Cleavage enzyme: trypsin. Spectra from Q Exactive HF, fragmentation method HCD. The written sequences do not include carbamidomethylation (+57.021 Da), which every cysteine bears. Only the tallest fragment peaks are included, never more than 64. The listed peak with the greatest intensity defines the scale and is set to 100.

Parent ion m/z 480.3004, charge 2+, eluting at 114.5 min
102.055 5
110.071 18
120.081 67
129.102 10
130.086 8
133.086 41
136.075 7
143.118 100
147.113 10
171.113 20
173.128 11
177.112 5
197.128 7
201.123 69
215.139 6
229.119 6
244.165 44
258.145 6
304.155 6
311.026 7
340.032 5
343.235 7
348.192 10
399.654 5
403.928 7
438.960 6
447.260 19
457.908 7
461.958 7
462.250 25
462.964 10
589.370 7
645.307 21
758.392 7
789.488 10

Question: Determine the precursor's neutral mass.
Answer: Taking the proton mass 1.00728 off the m/z and then multiplying by 2 gives 958.586 Da.

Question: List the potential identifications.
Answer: GISLFVVPK 99%

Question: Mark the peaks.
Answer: [(120.081, "imm(F)"), (129.102, "y1-H2O"), (130.086, "y1-NH3"), (143.118, "a2"), (147.113, "y1"), (171.113, "b2"), (173.128, "internal-IS-CO"), (197.128, "internal-VP"), (201.123, "internal-IS"), (244.165, "y2"), (258.145, "b3"), (343.235, "y3"), (348.192, "internal-SLF"), (447.260, "internal-SLFV"), (589.370, "y5"), (789.488, "y7")]

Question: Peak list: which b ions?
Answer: b2 and b3.

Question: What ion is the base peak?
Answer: m/z 143.118 is due to a2, that is, the first 2 residues (GI), charge 1+, minus CO.

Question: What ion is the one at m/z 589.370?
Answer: m/z 589.370 = y5; the last 5 residues (FVVPK), charge 1+.

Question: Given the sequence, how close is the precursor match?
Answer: By calculation the m/z is 480.2999, which means an error of +1.1 ppm.